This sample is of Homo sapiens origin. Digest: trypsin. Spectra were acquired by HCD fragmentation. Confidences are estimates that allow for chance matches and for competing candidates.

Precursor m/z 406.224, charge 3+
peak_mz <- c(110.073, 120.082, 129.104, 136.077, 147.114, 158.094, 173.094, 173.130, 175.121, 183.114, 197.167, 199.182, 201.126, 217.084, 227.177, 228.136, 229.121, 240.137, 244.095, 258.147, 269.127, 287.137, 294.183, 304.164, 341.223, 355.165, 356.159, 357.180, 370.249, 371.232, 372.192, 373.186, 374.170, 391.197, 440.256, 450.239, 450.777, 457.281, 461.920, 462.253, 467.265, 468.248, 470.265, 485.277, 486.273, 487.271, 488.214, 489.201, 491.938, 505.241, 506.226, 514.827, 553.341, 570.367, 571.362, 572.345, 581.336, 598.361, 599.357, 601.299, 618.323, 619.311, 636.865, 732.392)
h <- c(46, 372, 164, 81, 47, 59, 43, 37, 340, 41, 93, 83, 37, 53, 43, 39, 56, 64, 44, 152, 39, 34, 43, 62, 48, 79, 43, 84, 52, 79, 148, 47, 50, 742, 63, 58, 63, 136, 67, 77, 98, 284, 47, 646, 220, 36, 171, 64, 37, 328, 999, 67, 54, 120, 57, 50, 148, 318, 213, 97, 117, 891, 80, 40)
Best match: KENLLLN[Deamidated]SER - high, 99%
Mods: deamidation on N7
Molecular formula: C51H89N15O19
Theoretical neutral mass: 1215.6459 Da
From protein: Carbohydrate sulfotransferase 9 (CHST9, Q7L1S5)
Position in protein: 94-103
Organism: Homo sapiens
Observed mass: 1215.650 Da
Residues the ladder does not order: K1-E2
Assigned peaks: 158.094 -> y1-NH3+; 175.121 -> y1+; 199.182 -> internal LL-CO; 201.126 -> internal LN[Deamidated]-CO; 217.084 -> internal SE; 227.177 -> internal LL; 228.136 -> internal NL; 229.121 -> internal LN[Deamidated]; 240.137 -> b2-H2O+; 244.095 -> internal EN; 258.147 -> b2+; 287.137 -> y2-NH3+; 304.164 -> y2+; 341.223 -> internal NLL; 355.165 -> b3-NH3+; 357.180 -> internal ENL; 372.192 -> b3+; 373.186 -> y3-H2O+; 374.170 -> y3-NH3+; 391.197 -> y3+; 457.281 -> a4+; 467.265 -> b4-H2O+; 468.248 -> b4-NH3+; 470.265 -> internal ENLL; 485.277 -> b4+; 488.214 -> y4-H2O+; 489.201 -> y4-NH3+; 506.226 -> y4+; 570.367 -> a5+; 581.336 -> b5-NH3+; 598.361 -> b5+; 601.299 -> y5-H2O+; 619.311 -> y5+; 732.392 -> y6+